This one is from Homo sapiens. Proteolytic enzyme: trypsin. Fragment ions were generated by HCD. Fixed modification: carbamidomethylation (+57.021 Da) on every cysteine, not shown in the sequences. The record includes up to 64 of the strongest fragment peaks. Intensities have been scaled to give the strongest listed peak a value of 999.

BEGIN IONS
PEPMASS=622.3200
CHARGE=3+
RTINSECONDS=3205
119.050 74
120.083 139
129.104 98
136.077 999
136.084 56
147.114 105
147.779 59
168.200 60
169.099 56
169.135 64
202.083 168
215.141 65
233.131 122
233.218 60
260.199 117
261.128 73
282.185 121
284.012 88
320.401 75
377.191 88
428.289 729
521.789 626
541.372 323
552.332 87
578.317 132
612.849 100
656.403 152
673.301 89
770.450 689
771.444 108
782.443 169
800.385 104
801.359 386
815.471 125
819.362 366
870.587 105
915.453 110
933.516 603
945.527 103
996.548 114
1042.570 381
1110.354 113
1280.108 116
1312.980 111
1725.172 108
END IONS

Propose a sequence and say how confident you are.
QMTTDLEIYNDLPALK
Est. probability: 99%

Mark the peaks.
y1 147.11
y2 260.20
y4 428.29
y5 541.37
y6 656.40
y7 770.45
y8 933.52
b7 819.36
y1-H2O 129.10
b7-H2O 801.36
int(PA) 169.10
int(LPA) 282.19
imm(Y) 136.08

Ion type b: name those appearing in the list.
b7.